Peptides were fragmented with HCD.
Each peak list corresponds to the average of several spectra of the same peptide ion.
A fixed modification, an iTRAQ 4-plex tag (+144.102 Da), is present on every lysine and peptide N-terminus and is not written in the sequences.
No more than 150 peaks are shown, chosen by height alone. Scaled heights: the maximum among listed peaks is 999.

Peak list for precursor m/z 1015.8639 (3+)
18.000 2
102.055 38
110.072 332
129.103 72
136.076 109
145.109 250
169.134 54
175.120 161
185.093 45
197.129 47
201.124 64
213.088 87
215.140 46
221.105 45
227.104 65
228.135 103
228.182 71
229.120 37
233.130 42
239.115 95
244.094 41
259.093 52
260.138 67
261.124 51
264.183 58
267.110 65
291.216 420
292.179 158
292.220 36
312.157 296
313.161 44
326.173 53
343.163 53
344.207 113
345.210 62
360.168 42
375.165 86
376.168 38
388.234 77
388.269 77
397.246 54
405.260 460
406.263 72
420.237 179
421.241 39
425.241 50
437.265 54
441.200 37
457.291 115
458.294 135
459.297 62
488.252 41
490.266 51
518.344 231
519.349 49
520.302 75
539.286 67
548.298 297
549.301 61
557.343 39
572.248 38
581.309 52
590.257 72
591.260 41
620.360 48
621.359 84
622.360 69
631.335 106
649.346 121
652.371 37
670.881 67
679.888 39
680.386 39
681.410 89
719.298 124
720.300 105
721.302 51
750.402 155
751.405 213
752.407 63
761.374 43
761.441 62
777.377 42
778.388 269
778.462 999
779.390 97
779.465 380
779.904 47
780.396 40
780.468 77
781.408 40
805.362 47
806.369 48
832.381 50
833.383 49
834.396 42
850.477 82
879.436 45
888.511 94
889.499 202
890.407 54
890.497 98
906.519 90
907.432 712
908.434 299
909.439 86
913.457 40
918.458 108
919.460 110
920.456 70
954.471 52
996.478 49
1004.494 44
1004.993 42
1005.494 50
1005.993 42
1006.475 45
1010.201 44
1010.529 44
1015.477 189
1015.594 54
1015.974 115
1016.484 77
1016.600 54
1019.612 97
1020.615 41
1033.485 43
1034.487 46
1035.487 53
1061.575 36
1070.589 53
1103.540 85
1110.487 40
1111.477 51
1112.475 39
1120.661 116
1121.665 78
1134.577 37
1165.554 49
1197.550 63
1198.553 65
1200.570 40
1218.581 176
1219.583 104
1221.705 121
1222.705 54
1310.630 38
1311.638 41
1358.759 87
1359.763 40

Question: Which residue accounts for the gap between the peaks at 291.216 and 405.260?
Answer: For a gap of 114.044, the match is asparagine (N), with residue mass 114.043.

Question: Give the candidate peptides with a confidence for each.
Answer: FQQTEEPVDINLEHTTLQPYINK (99%)

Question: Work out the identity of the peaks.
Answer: 291.216: y1 | 405.260: y2 | 518.344: y3 | 681.410: y4 | 778.462: y5 | 906.519: y6 | 1019.612: y7 | 1120.661: y8 | 1221.705: y9 | 1358.759: y10 | 679.888: y10 2+ | 292.179: b1 | 420.237: b2 | 548.298: b3 | 649.346: b4 | 778.388: b5 | 907.432: b6 | 1004.494: b7 | 1218.581: b9 | 1134.577: b18 2+ | 388.234: y2-NH3 | 761.441: y5-NH3 | 889.499: y6-NH3 | 670.881: y10-H2O 2+ | 631.335: b4-H2O | 890.407: b6-NH3 | 1200.570: b9-H2O | 954.471: b15-H2O 2+ | 264.183: a1 | 520.302: a3 | 621.359: a4 | 750.402: a5 | 879.436: a6 | 1010.201: p-NH3 3+ | 169.134: internal-PV-CO | 197.129: internal-PV | 201.124: internal-DI-CO | 215.140: internal-TL | 221.105: internal-HT-H2O | 227.104: internal-EP | 228.135: internal-IN | 229.120: internal-DI | 233.130: internal-PY-CO | 239.115: internal-HT | 259.093: internal-EE | 261.124: internal-PY | 267.110: internal-EH | 312.157: internal-PVD | 326.173: internal-EPV | 343.163: internal-DIN | 425.241: internal-PVDI | 441.200: internal-EPVD | 488.252: internal-PYIN | 539.286: internal-PVDIN | 652.371: internal-PVDINL | 102.055: imm(E) | 110.072: imm(H) | 136.076: imm(Y) | 145.109: tag ion | 292.220: y1 13C | 313.161: internal-PVD 13C | 406.263: y2 13C | 421.241: b2 13C | 519.349: y3 13C | 549.301: b3 13C | 622.360: a4 13C | 680.386: y10 2+ 13C | 779.390: b5 13C | 779.465: y5 13C | 780.396: b5 13C2 | 780.468: y5 13C2 | 781.408: b5 13C3 | 890.497: y6-NH3 13C | 908.434: b6 13C | 909.439: b6 13C2 | 1005.494: b7 13C | 1010.529: p-NH3 3+ 13C | 1020.615: y7 13C | 1121.665: y8 13C | 1219.583: b9 13C | 1222.705: y9 13C | 1359.763: y10 13C

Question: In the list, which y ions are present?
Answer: y1, y2, y3, y4, y5, y6, y7, y8, y9 and y10.

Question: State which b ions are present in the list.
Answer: b1, b2, b3, b4, b5, b6, b7, b9 and b18.

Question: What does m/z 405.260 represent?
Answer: The ion at m/z 405.260 is y2, corresponding to the last 2 residues (NK), charge 1+.